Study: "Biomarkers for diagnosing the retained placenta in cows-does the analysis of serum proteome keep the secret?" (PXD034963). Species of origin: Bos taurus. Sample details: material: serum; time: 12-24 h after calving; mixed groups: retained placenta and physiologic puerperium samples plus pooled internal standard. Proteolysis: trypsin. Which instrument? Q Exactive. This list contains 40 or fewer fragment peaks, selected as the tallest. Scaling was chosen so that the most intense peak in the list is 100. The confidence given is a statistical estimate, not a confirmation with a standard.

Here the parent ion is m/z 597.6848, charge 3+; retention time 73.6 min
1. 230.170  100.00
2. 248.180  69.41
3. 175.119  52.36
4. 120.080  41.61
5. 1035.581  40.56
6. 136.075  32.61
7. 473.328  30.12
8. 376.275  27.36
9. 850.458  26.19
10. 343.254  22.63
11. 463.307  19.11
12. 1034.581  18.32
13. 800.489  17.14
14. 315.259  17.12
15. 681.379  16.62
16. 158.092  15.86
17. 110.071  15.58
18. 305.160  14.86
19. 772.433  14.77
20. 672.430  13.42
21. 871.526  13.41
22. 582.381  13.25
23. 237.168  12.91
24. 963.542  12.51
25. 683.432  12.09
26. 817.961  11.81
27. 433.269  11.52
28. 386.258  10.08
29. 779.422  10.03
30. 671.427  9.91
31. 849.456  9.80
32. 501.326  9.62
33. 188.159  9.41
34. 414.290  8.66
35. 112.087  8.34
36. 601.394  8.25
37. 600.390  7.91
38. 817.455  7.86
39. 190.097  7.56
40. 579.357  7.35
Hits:
  [+229.1629]-GVPVTVTAGVSMSK[+229.1629], 0.90
Modified residues: a TMT 6/10/11-plex tag on the N-terminus and a TMT 6/10/11-plex tag on K14 | Formula: C73[13C]8H141N17[15N]2O23S | Share of listed intensity explained: 25% | Backbone bonds with an ion: 6 of 13 | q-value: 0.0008 | Source protein: Complement C8 alpha chain (C8A, F1MX87) | Location: 261-274
Fragment ions: 230.17 -> whole tag | 376.28 -> y1 | 386.26 -> b2 | 463.31 -> y2 | 582.38 -> b4 | 681.38 -> y4 | 683.43 -> b5
Likely co-fragmented peptide: [+229.1629]-LASVAAGAFR [z=2] - 175.12 -> y1 | 414.29 -> b2 | 501.33 -> b3 | 600.39 -> b4 | 671.43 -> b5 | 849.46 -> y9